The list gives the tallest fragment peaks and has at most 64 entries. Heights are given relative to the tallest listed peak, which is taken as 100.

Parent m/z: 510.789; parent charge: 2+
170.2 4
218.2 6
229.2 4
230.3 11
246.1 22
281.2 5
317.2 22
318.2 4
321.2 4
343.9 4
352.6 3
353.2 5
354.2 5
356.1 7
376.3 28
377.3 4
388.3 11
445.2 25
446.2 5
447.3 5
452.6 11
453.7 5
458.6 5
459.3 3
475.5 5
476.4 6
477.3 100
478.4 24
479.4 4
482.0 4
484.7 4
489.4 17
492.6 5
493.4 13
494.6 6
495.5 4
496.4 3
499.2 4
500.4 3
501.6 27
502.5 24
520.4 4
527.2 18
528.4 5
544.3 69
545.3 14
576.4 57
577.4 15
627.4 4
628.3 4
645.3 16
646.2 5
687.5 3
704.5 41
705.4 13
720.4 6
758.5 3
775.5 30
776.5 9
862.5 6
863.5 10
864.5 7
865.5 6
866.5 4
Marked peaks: 477.3 is y2; 544.3 is b5; 576.4 is y3; 704.5 is y4; 775.5 is y5; 376.3 is y1; 445.2 is b4; 478.4 is y2 iso1; 246.1 is b2; 317.2 is b3; 527.2 is b5-NH3; 645.3 is b6; 577.4 is y3 iso1; 545.3 is b5 iso1; 705.4 is y4 iso1; 388.3 is y5^2; 776.5 is y5 iso1; 646.2 is b6 iso1; 446.2 is b4 iso1; 528.4 is b5-NH3 iso1; 377.3 is y1 iso1; 628.3 is b6-NH3; 229.2 is b2-NH3; 627.4 is b6-H2O; 687.5 is y4-NH3; 758.5 is y5-NH3
Sequences that fit:
* NMAQVTK[TMT6plex] (confidence 99%)
Molecular formula: C40[13C]4H78N11[15N]O13S
Intensity explained: 68%
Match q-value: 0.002
Protein match: Charged multivesicular body protein 1a (CHMP1A, Q9HD42)

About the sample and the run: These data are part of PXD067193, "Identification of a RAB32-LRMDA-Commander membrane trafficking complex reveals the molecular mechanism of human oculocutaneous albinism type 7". The sample originates from Homo sapiens. Experimental condition: material: GFP-trap pulldown from cultured cells; treatment: GFP-trap pull-down; method: TMT 10plex, high-pH fractionated, SPS-MS3, Proteome Discoverer result file. The proteins underwent trypsin digestion. Peptide fragmentation: CID. Fragments were measured at unit resolution, so match them within 0.5 m/z.